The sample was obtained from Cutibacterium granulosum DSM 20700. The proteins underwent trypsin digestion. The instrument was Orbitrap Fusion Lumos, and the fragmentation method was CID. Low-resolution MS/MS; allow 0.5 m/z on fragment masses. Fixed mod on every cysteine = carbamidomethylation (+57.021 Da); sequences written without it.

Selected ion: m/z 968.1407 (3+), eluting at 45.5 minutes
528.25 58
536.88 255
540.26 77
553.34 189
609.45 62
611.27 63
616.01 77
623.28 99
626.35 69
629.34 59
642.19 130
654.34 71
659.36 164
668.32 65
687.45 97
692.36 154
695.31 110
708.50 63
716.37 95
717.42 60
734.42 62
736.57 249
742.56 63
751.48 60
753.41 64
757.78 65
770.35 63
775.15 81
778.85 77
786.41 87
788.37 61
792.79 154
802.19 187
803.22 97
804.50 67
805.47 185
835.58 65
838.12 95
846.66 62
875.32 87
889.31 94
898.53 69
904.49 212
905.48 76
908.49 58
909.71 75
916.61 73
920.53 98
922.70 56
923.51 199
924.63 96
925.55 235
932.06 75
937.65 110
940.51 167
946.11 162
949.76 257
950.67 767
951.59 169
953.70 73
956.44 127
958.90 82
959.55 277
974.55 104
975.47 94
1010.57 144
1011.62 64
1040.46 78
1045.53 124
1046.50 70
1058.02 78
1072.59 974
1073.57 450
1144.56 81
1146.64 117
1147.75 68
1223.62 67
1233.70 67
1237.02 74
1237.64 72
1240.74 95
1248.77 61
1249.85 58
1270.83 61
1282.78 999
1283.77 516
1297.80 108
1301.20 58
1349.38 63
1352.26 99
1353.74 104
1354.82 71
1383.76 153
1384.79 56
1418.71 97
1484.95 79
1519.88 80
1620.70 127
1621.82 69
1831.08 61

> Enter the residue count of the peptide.
Length: 30 residues.

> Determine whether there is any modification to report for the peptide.
No, none.

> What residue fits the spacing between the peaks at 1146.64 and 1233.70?
The observed gap, 87.06, agrees with the residue mass of serine (S), 87.03.

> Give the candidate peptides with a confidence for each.
KADDDAATSVATSGGATTPIPAGMYHIGAR (prob. 0.99)

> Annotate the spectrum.
553.34 y5, 716.37 y6, 904.49 y8, 1072.59 y10, 536.88 y10^2, 1282.78 y12, 1383.76 y13, 692.36 y13^2, 1484.95 y14, 835.58 y17^2, 1058.02 y22^2, 1144.56 y24^2, 1352.26 y28^2, 925.55 y29^3, 687.45 b7, 788.37 b8, 875.32 b9, 974.55 b10, 1045.53 b11, 1146.64 b12, 1233.70 b13, 1418.71 b16, 1620.70 b18, 920.53 y19-18^2, 528.25 b5-17, 770.35 b8-18, 751.48 b17-18^2, 659.36 a7, 905.48 y8 M+1, 1046.50 b11 M+1, 1073.57 y10 M+1, 1147.75 b12 M+1, 1283.77 y12 M+1, 1384.79 y13 M+1, 1621.82 b18 M+1

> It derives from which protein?
Peptidase M23 family protein (H641_06288, U1GDG2), residues 232 to 261.